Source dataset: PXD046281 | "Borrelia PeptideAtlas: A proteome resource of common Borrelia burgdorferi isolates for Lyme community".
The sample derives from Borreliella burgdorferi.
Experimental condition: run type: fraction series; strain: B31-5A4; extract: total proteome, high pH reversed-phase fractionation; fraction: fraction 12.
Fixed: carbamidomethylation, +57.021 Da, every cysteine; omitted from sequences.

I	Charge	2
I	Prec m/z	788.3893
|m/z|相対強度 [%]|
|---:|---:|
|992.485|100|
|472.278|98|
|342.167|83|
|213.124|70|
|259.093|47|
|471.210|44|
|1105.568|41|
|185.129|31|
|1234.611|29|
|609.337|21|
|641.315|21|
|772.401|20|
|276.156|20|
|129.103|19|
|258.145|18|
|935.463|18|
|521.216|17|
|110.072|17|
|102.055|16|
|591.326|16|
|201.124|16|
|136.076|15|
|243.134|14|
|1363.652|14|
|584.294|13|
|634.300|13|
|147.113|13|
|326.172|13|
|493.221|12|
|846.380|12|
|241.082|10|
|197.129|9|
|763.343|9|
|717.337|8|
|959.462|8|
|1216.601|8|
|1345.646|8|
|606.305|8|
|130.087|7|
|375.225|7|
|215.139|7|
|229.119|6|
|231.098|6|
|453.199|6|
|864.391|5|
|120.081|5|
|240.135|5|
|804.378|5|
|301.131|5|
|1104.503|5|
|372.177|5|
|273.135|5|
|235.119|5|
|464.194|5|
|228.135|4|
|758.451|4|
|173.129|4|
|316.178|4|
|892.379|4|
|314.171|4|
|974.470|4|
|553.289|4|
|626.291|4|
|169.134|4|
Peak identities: none
Rank 1: no peptide assigned